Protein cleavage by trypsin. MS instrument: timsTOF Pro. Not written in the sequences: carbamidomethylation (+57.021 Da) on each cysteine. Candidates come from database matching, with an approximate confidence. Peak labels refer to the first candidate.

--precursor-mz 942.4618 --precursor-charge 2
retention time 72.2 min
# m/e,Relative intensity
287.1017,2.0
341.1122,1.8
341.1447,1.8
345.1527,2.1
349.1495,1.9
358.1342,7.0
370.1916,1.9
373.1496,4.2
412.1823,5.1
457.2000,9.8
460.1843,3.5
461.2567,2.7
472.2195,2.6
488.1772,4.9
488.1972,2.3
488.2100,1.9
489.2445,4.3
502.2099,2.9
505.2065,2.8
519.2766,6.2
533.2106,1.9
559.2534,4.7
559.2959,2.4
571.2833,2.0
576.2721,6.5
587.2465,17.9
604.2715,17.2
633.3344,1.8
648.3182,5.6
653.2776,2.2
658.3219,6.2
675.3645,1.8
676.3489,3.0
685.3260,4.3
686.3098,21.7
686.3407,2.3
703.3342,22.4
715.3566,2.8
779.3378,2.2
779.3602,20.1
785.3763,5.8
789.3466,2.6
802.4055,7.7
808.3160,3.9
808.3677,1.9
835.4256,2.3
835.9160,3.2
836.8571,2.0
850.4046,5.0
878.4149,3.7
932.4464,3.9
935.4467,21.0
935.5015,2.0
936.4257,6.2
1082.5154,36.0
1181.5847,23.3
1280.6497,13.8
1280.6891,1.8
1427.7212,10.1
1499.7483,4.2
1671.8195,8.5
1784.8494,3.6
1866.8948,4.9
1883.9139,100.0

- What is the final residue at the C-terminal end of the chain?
  Lysine [K].

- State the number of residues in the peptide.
  17 amino acid residues.

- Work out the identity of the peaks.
  519.2766  y4
648.3182  y5
779.3602  y6
935.4467  y8
1082.5154  y9
1181.5847  y10
1280.6497  y11
1427.7212  y12
1784.8494  y16
457.2000  b5
604.2715  b6
703.3342  b7
802.4055  b8
587.2465  b6-NH3
685.3260  b7-H2O
686.3098  b7-NH3
785.3763  b8-NH3
932.4464  b9-NH3
576.2721  a6
1883.9139  p
358.1342  internal-DGNA
502.2099  internal-EDEK

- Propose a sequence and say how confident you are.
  {"VDGNAFVVFGVMEDEKK": 0.99}